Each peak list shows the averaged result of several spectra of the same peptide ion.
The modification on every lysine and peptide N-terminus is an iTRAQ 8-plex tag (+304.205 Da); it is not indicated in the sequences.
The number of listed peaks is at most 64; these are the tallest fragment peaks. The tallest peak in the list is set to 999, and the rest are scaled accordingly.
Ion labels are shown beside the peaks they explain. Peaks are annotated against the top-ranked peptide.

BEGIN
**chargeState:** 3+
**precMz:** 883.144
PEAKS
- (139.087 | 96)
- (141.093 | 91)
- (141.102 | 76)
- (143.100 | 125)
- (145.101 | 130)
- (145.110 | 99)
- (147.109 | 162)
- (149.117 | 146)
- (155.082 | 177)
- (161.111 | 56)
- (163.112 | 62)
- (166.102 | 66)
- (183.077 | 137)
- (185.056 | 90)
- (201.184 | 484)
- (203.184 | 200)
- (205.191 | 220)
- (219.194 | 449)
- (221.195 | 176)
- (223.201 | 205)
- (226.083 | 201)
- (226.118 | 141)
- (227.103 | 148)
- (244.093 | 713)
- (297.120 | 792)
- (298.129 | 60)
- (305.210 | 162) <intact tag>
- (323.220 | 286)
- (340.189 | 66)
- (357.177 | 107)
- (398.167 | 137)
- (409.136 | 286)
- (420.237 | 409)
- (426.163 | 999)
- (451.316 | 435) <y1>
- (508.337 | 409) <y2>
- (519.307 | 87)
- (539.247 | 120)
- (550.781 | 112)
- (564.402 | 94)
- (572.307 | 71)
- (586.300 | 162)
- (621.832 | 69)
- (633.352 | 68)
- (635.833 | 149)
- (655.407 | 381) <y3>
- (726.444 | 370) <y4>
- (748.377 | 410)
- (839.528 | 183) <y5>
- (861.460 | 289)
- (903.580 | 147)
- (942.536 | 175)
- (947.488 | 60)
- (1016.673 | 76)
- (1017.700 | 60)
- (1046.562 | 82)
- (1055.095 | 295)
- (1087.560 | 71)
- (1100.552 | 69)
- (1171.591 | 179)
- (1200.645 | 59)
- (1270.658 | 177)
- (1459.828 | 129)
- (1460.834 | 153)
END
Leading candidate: Q[Gln->pyro-Glu]ANELPGAPSQEEAVIAFGK
How sure: 0.90
Explained intensity: 15%
Bond coverage: 5 of 19

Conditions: In terms of species, the sample is from Escherichia coli. Which fragmentation method? HCD.